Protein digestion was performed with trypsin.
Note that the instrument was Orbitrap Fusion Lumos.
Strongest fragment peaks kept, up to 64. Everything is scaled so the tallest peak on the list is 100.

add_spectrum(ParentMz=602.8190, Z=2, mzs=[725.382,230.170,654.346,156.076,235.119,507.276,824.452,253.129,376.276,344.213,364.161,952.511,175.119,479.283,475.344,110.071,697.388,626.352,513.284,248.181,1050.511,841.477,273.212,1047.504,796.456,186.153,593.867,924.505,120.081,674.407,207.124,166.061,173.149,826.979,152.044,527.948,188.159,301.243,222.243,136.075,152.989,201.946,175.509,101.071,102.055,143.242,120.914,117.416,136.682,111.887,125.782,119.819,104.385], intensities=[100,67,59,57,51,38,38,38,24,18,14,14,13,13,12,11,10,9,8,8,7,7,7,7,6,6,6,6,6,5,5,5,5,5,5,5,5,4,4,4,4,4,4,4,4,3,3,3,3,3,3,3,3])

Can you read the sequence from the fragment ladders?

A neutral mass of 1203.623 Da follows from the precursor at m/z 602.8190 with charge 2+.

b ladder from the N-terminus, baseline proton = 1.007:
b1 344.213: +343.206 = N with the terminal +229.16
b2 507.276: +163.063 = Y
b3 654.346: +147.070 = F
b4 725.382: +71.036 = A
b5 824.452: +99.070 = V
b6 952.511: +128.059 = Q
Remainder from the last b ion to MH+ minus water: 234.11 = a gap that may be A + Y, or F + S, or H + P (this step gives no order)

These steps get as far as [+229.1629]-NYFAVQ(234.11 Da), leaving the gaps open.

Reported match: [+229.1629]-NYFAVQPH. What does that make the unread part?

- PH: calculated 234.112, observed 234.11
The whole peptide comes to 1203.624 Da, against 1203.623 measured.

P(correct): 0.99
Marked peaks:
m/z 101.07: immonium Q
m/z 110.07: immonium H
m/z 120.08: immonium F
m/z 136.08: immonium Y
m/z 156.08: y1
m/z 230.17: intact tag
m/z 235.12: y2-H2O
m/z 253.13: y2
m/z 344.21: b1
m/z 364.16: y3-NH3
m/z 479.28: a2
m/z 507.28: b2
m/z 626.35: a3
m/z 654.35: b3
m/z 697.39: a4
m/z 725.38: b4
m/z 796.46: a5
m/z 824.45: b5
m/z 952.51: b6